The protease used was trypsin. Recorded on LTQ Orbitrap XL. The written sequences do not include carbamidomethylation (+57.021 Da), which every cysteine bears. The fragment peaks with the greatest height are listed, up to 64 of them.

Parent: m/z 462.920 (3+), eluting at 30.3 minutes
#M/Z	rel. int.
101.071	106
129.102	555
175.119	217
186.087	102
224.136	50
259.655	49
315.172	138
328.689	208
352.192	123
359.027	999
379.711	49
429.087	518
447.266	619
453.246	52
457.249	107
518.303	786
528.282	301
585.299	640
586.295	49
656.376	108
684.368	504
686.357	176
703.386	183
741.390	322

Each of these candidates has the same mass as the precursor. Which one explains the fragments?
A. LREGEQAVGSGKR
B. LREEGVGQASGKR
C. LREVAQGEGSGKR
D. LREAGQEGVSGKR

LREEGVGQASGKR (B). Matched b and y ions stand at 4 for A, 11 for B, 3 for C and 3 for D.

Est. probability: 0.99
Identified fragments:
- 101.071: Imm-Q
- 175.119: y1
- 186.087: internal GQ
- 224.136: y4 2+
- 259.655: y5 2+
- 315.172: y6-NH3 2+
- 352.192: y7 2+
- 447.266: y4
- 457.249: precursor-NH3 3+
- 518.303: y5
- 528.282: b4
- 585.299: b5
- 684.368: b6
- 686.357: y7-NH3
- 703.386: y7
- 741.390: b7